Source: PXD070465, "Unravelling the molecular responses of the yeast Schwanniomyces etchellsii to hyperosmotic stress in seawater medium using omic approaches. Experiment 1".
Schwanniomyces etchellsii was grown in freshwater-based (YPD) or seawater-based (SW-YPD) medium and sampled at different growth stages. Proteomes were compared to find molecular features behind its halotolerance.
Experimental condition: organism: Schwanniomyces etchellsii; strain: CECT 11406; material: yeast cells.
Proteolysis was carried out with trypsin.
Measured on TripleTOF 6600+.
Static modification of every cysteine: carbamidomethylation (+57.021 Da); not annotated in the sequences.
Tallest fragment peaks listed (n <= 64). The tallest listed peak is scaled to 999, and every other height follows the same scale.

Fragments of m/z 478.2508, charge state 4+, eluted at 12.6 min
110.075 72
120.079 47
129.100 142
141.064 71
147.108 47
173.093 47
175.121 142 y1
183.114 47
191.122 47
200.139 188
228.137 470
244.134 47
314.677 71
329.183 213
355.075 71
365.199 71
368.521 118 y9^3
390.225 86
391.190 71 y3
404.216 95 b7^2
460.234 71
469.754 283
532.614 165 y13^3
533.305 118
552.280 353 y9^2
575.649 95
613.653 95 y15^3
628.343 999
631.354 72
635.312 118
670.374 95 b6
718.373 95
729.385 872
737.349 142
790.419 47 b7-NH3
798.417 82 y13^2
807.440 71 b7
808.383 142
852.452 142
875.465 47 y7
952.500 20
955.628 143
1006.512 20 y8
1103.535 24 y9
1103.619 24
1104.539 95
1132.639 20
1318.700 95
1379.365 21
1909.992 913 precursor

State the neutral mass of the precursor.
1908.974 Da, which is the difference m/z − 1.00728 multiplied by 4.

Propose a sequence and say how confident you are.
- ADKLELHPMLKDQTDR - almost certain

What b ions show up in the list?
b6 and b7.